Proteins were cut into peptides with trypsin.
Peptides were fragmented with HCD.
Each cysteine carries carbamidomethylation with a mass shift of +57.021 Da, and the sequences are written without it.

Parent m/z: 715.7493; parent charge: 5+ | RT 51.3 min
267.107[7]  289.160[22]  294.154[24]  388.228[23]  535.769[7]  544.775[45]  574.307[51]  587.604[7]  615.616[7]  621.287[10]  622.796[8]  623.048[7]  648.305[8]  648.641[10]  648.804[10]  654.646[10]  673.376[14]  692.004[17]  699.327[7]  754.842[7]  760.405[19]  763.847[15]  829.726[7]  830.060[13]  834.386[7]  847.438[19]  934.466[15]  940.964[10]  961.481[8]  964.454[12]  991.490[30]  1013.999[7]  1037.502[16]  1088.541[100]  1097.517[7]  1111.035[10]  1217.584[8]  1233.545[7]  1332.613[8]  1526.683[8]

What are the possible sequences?
1. GHVGQDRVDFGQTEPHTVLFHEPGSSSVWVGGR | 0.99

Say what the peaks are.
289.160: y_3 | 388.228: y_4 | 574.307: y_5 | 673.376: y_6 | 760.405: y_7 | 847.438: y_8 | 934.466: y_9 | 991.490: y_10 | 1088.541: y_11 | 544.775: y_11^2 | 1217.584: y_12 | 294.154: b_3 | 964.454: b_9 | 648.804: b_12^2 | 699.327: b_13^2 | 1526.683: b_14 | 763.847: b_14^2 | 587.604: b_16^3 | 621.287: b_17^3 | 1037.502: b_19^2 | 692.004: b_19^3 | 1111.035: b_20^2 | 829.726: b_22^3 | 535.769: y_11-H2O^2 | 754.842: b_14-H2O^2 | 267.107: internal HE | 830.060: b_22^3 13C